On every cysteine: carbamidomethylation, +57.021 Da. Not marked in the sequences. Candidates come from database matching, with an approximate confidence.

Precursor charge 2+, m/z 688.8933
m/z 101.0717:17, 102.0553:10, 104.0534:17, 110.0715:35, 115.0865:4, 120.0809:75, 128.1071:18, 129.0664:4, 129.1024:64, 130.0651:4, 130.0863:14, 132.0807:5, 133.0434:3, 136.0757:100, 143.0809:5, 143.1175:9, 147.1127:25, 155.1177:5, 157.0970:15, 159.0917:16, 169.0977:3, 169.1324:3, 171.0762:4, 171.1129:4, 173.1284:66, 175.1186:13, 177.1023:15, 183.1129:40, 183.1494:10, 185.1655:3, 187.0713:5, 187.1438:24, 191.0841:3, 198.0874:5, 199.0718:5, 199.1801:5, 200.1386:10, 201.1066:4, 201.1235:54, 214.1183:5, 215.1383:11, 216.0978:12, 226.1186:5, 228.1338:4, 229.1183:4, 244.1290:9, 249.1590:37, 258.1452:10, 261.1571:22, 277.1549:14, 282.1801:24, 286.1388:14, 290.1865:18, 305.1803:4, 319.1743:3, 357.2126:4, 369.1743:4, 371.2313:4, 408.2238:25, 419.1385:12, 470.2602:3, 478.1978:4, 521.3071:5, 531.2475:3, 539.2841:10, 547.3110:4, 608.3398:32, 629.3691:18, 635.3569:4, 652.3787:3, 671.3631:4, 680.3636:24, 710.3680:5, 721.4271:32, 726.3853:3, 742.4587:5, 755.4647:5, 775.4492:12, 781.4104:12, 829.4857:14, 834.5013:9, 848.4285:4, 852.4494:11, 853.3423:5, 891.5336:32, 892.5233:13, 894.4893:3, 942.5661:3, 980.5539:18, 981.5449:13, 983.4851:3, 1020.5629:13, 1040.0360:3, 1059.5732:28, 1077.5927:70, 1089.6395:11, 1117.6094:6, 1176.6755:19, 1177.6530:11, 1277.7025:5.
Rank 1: VTVGEGLLSLFNK
Match confidence: confident
Alternative assignments: n/a
Formula: C63H105N15O19; Precursor error: +0.7 ppm; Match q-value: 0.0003; Protein match: Calpain-6 (NEMVEDRAFT_v1g191580, A7SN59); Position in protein: 264-276
Ion assignments: y1 147.1127; y2 261.1571; y3 408.2238; y4 521.3071; y5 608.3398; y6 721.4271; y7 834.5013; y8 891.5336; y9 1020.5629; y10 1077.5927; y11 1176.6755; y12 1277.7025; b2 201.1235; b4 357.2126; y1-H2O 129.1024; y1-NH3 130.0863; y2-NH3 244.1290; y10-H2O 1059.5732; b2-H2O 183.1129; b3-H2O 282.1801; a2 173.1284; int. GL-CO 143.1175; int. VG 157.0970; int. GL 171.1129; int. GE 187.0713; int. TVG 258.1452; int. VGE 286.1388; int. GLLS 371.2313; immonium E 102.0553; immonium F 120.0809

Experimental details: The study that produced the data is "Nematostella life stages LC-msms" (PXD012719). This sample is of Nematostella vectensis origin. The protease used was trypsin. The spectra were recorded on Q Exactive. Fragment m/z values are singly charged equivalents where a charge could be assigned, and as recorded otherwise.